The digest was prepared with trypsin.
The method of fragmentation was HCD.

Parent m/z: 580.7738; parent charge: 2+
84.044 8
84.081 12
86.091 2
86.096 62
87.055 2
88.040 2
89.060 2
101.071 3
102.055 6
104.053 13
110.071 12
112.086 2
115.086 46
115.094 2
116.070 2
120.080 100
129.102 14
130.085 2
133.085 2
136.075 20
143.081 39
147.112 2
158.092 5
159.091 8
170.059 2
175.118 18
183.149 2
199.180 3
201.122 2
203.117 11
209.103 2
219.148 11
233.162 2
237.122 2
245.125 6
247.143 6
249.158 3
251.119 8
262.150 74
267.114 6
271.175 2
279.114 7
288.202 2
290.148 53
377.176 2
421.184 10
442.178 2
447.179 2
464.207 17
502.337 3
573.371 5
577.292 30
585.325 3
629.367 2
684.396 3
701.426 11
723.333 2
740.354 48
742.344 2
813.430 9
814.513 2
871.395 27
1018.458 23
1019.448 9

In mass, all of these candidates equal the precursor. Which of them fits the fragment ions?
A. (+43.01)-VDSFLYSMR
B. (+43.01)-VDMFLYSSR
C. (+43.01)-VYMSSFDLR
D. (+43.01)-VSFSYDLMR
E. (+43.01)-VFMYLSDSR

E fits best.

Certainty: 99%
Peak assignments: 86.096 (imm L/I) | 88.040 (imm D) | 104.053 (imm M) | 112.086 (imm R-NH3) | 115.086 (a1) | 120.080 (imm F) | 136.075 (imm Y) | 143.081 (b1) | 158.092 (y1-NH3) | 175.118 (y1) | 201.122 (int. LS) | 245.125 (y2-NH3) | 251.119 (int. FM-CO) | 262.150 (y2) | 279.114 (int. FM) | 290.148 (b2) | 377.176 (y3) | 421.184 (b3) | 442.178 (int. FMY) | 447.179 (y4-NH3) | 464.207 (y4) | 577.292 (y5) | 723.333 (y6-NH3) | 740.354 (y6) | 871.395 (y7) | 1018.458 (y8)